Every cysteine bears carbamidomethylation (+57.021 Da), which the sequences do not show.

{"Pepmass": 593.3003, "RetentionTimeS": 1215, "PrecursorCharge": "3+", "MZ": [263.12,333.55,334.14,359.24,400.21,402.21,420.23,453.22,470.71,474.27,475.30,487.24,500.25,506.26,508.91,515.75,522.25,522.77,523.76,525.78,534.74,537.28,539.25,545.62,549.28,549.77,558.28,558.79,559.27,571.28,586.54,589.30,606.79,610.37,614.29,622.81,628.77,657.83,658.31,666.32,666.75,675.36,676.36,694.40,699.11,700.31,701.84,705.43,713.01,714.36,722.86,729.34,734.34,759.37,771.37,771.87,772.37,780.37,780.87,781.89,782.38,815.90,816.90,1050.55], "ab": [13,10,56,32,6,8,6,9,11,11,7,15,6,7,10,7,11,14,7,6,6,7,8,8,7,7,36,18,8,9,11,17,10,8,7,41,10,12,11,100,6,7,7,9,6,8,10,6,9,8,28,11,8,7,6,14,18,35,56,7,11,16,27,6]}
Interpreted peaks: no ion series assigned
ID: no peptide assigned
Measured neutral mass: 1776.879 Da

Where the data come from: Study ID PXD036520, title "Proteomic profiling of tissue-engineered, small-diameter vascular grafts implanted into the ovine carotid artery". In terms of species, the sample is from Ovis aries. Proteins were subjected to digestion with trypsin. Which instrument? timsTOF Pro.